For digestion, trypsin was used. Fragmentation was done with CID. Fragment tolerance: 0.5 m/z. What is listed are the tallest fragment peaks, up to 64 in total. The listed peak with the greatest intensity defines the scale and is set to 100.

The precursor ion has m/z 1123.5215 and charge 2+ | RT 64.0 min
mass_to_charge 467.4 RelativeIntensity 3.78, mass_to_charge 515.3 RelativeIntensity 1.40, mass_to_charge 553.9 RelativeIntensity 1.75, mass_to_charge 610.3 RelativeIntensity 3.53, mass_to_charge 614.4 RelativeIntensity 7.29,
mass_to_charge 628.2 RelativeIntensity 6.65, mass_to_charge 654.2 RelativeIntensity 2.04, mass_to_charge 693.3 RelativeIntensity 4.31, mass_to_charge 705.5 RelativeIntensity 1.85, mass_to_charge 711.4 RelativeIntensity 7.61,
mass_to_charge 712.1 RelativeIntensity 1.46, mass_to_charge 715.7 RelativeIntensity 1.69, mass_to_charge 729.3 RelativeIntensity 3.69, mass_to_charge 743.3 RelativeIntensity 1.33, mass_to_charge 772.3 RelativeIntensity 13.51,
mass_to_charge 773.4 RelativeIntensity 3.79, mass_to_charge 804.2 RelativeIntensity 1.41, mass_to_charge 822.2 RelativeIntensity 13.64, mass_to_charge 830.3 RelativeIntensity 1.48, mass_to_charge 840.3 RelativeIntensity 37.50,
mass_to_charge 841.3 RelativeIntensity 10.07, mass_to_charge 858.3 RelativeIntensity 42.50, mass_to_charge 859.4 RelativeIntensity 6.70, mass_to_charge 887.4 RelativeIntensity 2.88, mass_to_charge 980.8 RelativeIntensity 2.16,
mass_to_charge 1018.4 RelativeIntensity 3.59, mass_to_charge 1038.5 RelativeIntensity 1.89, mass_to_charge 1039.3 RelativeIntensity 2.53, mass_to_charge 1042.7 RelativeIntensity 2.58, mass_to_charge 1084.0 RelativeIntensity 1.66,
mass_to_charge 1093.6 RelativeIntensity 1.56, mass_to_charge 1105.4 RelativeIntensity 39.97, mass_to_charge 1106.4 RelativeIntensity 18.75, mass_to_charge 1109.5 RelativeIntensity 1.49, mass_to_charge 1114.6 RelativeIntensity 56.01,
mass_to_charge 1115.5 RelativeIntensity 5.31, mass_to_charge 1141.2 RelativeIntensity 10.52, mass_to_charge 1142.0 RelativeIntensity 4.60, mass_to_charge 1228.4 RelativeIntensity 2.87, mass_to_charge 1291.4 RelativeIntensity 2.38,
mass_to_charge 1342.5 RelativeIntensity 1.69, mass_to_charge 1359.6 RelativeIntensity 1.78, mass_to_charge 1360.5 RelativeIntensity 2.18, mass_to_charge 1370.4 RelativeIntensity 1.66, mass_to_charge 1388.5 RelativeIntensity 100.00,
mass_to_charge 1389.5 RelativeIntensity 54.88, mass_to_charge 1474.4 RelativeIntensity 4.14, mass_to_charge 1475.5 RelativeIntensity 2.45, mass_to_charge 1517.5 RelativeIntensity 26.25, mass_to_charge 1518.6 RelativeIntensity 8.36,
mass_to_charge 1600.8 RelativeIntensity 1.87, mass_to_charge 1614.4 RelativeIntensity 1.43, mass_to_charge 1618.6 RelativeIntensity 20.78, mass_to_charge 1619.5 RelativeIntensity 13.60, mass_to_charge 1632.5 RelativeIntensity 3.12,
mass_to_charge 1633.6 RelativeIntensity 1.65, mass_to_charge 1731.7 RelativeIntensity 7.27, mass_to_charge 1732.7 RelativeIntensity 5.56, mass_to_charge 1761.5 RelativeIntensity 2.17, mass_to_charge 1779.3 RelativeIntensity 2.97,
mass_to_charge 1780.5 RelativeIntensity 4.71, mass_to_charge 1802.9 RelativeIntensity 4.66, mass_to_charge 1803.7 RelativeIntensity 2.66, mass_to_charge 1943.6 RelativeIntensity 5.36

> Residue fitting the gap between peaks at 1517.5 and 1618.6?
The residue matching the gap of 101.1 is threonine (T), residue mass 101.0.

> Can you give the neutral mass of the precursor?
M = (m/z − 1.00728) × 2 = 2245.028 Da.

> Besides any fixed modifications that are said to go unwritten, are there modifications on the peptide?
No, there is none to report.

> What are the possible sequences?
VADGTALTEPSVSMDGTFYER (almost certain)

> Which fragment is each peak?
610.3 [b7-H2O], 614.4 [y4], 628.2 [b7], 711.4 [b8-H2O], 729.3 [b8], 772.3 [y6], 773.4 [y6 M+1], 840.3 [b9-H2O], 841.3 [b9-H2O M+1], 858.3 [b9], 859.4 [b9 M+1], 887.4 [y7], 980.8 [y18 2+], 1018.4 [y8], 1105.4 [y9], 1106.4 [y9 M+1], 1114.6 [precursor-H2O 2+], 1141.2 [b12], 1228.4 [b13], 1291.4 [y11], 1359.6 [b14], 1388.5 [y12], 1389.5 [y12 M+1], 1517.5 [y13], 1518.6 [y13 M+1], 1618.6 [y14], 1619.5 [y14 M+1], 1632.5 [b17], 1633.6 [b17 M+1], 1731.7 [y15], 1732.7 [y15 M+1], 1761.5 [b18-H2O], 1802.9 [y16], 1803.7 [y16 M+1]